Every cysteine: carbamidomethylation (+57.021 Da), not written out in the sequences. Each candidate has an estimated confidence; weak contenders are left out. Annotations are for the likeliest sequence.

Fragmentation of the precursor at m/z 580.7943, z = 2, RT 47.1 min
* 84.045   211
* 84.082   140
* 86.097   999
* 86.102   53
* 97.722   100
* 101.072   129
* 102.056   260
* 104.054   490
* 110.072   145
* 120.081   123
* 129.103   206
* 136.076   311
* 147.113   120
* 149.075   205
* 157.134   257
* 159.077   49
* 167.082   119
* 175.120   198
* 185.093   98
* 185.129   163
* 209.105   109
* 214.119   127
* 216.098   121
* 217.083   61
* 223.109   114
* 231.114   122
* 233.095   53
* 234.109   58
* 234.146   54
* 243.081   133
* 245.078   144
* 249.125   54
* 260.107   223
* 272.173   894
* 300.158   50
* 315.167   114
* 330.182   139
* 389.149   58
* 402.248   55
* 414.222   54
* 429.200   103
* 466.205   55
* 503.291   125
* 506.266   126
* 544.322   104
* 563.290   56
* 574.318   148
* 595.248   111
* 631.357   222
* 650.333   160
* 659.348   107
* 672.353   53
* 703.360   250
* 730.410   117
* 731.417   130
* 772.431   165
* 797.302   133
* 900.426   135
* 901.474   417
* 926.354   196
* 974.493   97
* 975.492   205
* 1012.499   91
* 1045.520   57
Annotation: 175.120 y1 +R | 544.322 y4 +QQL | 659.348 y5 +D | 772.431 y6 +L | 901.474 y7 +E | 260.107 b2 +MQ | 389.149 b3 +E | 1012.499 y8-NH3 | 506.266 y8-H2O 2+ | 243.081 b2-NH3 | 84.045 Imm-E-H2O | 86.097 Imm-L/I | 101.072 Imm-Q | 102.056 Imm-E | 104.054 Imm-M
Putative peptide: MQELDQQLR
Match confidence: almost certain, 98%
PTMs: none; Molecular formula: C47H81N15O17S; Precursor mass error: +7.3 ppm; Backbone bonds with an ion: 5 of 8; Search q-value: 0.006; Species: Nematostella vectensis; Residues the ladder does not order: M1-Q2, Q6-L8

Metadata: The biological source of the sample is Nematostella vectensis. The study asks how abiotic stress affects venom (toxin) production in the sea anemone Nematostella vectensis from populations along a latitudinal cline. For proteomics, female polyps from a Massachusetts and a North Carolina population were exposed to a combined stress (heat, salinity, UV) or kept at control conditions, and their proteomes were compared by label-free quantification, with control and stress samples run in pairs and technical triplicates. Sample details: material: whole polyps (3 females pooled); strain: North Carolina population; treatment: control (20 °C, normal conditions). The digesting enzyme was trypsin. Instrument = Q Exactive; fragmentation = HCD.